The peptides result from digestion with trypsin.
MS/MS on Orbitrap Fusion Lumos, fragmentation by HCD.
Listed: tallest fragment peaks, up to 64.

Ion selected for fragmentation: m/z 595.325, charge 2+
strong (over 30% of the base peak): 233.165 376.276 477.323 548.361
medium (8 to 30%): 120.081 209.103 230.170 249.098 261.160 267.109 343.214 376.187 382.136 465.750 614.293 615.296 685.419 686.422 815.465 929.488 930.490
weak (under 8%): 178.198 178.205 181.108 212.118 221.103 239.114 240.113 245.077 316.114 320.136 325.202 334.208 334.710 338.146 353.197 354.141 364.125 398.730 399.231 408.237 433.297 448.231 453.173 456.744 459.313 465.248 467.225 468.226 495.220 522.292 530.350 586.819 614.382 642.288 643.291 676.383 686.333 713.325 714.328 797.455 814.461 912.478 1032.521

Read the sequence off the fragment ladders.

The precursor m/z of 595.325 at charge 2+ translates to a neutral mass of 1188.635 Da.

y ions read from the C-terminal end; the starting point is water plus a proton (19.018):
y1 376.276: +357.258 = K(+229.16)
y2 477.323: +101.047 = T
y3 548.361: +71.038 = A
y4 685.419: +137.058 = H
y5 814.461: +129.042 = E
y6 929.488: +115.027 = D
Step from the last y ion to MH+: 260.15 = tentatively F + L/I, order unknown

Here is the b series, read from the N-terminus and starting from a proton (1.007):
b2 261.160: +260.153 = tentatively F + L/I, order unknown
b3 376.187: +115.027 = D
b5 642.288: +266.101 = tentatively E + H, order unknown
b6 713.325: +71.037 = A
Step from the last b ion to MH+ less water: 458.31 = tentatively K(+229.16) + T, order unknown

The steps fix {260.153}DEHATK[TMT6plex], where a mass stands for residues that they leave open.

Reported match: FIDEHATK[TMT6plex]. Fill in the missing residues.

Gap 260.153 -> FI (260.152)
Total: 1188.634 Da calculated, 1188.635 Da from the precursor.

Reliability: confident
Peak annotations:
  548.361 y3
  477.323 y2
  233.165 a2
  376.276 y1
  120.081 imm F
  343.214 y4++
  685.419 y4
  230.170 cleaved tag
  382.136 internal DEH
  209.103 internal HA
  376.187 b3
  267.109 internal EH
  249.098 internal EH-H2O
  929.488 y6
  261.160 b2
  614.293 a5
  530.350 y3-H2O
  465.248 y6++
  642.288 b5
  459.313 y2-H2O
  398.730 y5-H2O++
  338.146 internal EHA
  334.208 y4-H2O++
  453.173 internal DEHA
  245.077 internal DE
  181.108 internal HA-CO
  814.461 y5
  364.125 internal DEH-H2O
  713.325 b6
  320.136 internal EHA-H2O
  239.114 internal EH-CO
  495.220 internal IDEH